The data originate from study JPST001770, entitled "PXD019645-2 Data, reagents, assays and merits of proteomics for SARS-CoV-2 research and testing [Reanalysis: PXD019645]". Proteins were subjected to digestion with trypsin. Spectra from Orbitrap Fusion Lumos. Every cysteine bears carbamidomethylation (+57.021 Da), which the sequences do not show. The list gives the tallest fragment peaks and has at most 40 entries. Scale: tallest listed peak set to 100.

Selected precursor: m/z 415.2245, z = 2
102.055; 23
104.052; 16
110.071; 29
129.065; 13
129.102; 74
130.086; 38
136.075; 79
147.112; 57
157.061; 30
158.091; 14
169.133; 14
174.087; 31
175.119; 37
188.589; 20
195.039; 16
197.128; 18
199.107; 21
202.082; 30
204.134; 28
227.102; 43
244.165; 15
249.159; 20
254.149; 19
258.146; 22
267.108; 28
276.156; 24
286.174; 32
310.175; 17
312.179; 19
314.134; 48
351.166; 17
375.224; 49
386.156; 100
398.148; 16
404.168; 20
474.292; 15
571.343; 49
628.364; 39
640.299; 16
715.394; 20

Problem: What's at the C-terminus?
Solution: Lysine, symbol K.

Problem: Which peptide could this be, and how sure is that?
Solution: NSGPVVEK
Reliability: 99%

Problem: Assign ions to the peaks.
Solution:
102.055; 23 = Imm-E
104.052; 16 = unknown
110.071; 29 = unknown
129.065; 13 = unknown
129.102; 74 = y(1)-H2O+
130.086; 38 = y(1)-NH3+
136.075; 79 = unknown
147.112; 57 = y(1)+
157.061; 30 = unknown
158.091; 14 = unknown
169.133; 14 = unknown
174.087; 31 = a(2)+
175.119; 37 = unknown
188.589; 20 = unknown
195.039; 16 = unknown
197.128; 18 = unknown
199.107; 21 = unknown
202.082; 30 = b(2)+
204.134; 28 = unknown
227.102; 43 = unknown
244.165; 15 = unknown
249.159; 20 = unknown
254.149; 19 = internal GPV
258.146; 22 = y(2)-H2O+
267.108; 28 = unknown
276.156; 24 = y(2)+
286.174; 32 = y(5)++
310.175; 17 = unknown
312.179; 19 = unknown
314.134; 48 = unknown
351.166; 17 = unknown
375.224; 49 = y(3)+
386.156; 100 = unknown
398.148; 16 = unknown
404.168; 20 = unknown
474.292; 15 = y(4)+
571.343; 49 = y(5)+
628.364; 39 = y(6)+
640.299; 16 = unknown
715.394; 20 = y(7)+

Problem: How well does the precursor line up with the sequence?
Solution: The deviation from the calculated m/z of 415.2243 is +0.4 ppm.